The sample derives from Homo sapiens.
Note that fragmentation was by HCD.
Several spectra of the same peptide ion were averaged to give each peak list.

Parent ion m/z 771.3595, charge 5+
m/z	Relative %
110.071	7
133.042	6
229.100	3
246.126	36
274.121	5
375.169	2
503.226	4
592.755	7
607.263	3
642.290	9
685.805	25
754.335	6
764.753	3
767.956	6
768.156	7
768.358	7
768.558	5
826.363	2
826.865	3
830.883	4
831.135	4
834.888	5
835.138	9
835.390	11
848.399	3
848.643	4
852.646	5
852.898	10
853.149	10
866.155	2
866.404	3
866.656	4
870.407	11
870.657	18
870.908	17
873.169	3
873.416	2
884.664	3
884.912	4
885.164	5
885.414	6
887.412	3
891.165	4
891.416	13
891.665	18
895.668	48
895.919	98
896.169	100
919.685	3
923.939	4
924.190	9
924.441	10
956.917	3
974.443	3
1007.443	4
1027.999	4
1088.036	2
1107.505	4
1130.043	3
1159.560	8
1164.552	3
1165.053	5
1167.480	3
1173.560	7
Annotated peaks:
607.263	y6
592.755	y11++
642.290	y12++ +V
685.805	y13++ +S
754.335	y14++ +H
503.226	y14+++
826.363	y16++ +GS
956.917	y19++ +GGF
1007.443	y20++ +T
274.121	b2 +C[Carbamidomethyl]I
375.169	b3 +T
1027.999	b19++
1130.043	b21++ +FG
1173.560	b22++ +S
1167.480	y11-NH3
1164.552	b22-H2O++
1165.053	b22-NH3++
133.042	a1
246.126	a2
767.956	prec-NH3^5
110.071	imm H
768.156	prec-NH3^5 M+1
768.358	prec-NH3^5 M+2
768.558	prec-NH3^5 M+3
826.865	y16++ M+1
Putative peptide: C[Carbamidomethyl]ITAAPYRGISC[Carbamidomethyl]YRGLTGGFGSHSVC[Carbamidomethyl]GGFRAGSC[Carbamidomethyl]GR [high, 90%]
Elemental formula: C161H250N54O49S4
Monoisotopic mass: 3851.7614 Da
Order taken from the database: C1-I2, A4-L16, C26-R30, A31-R36